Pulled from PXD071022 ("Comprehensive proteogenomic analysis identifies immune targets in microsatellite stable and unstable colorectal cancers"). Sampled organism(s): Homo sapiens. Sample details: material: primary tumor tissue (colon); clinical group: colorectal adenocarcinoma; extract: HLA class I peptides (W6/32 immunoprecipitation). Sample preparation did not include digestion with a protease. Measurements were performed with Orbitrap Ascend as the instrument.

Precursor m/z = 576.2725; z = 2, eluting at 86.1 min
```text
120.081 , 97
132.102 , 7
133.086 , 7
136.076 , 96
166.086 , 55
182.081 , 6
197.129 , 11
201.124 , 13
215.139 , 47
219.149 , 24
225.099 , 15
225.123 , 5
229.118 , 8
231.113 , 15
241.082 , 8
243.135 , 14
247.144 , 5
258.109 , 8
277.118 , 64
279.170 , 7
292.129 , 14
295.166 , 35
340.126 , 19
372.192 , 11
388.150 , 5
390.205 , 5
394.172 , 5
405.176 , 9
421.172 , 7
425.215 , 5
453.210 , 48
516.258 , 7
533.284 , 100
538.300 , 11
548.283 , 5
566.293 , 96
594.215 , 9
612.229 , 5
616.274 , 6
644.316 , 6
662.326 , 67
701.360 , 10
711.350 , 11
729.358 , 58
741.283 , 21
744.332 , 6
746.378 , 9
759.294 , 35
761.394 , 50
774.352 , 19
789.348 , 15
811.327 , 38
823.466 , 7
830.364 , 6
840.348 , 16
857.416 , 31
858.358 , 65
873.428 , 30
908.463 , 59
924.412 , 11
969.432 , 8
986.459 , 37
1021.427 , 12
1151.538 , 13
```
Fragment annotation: 166.09 [y1+ +F], 225.10 [b2+ +SH], 340.13 [b3+ +D], 453.21 [b4+ +L], 566.29 [b5+ +L], 729.36 [b6+ +Y], 857.42 [b7+ +Q], 986.46 [b8+ +E], 277.12 [y2-H2O+], 405.18 [y3-H2O+], 548.28 [b5-H2O+], 711.35 [b6-H2O+], 969.43 [b8-NH3+], 425.22 [a4+], 538.30 [a5+], 701.36 [a6+], 1151.54 [parent+], 201.12 [int DL-CO], 229.12 [int DL], 258.11 [int QE], 292.13 [int YQ], 421.17 [int YQE], 120.08 [imm. F], 136.08 [imm. Y]
Candidate: SHDLLYQEF
Match confidence: 0.99
Runners-up: -
Modifications: none | Mass error: +0.8 ppm | Explained intensity: 48% | Backbone bonds with an ion: 7 of 8 | Source protein: Transformation/transcription domain-associated protein (TRRAP, Q9Y4A5) | Location: 771-779 | Organism: Homo sapiens | Observed mass: 1150.530 Da | Order taken from the database: S1-H2
Probably mixed in: EHEDTFVYL, charge 2, m/z 576.76; its peaks: 132.10 [y1+], 295.17 [y2+], 612.23 [b5+], 759.29 [b6+], 858.36 [b7+], 1021.43 [b8+]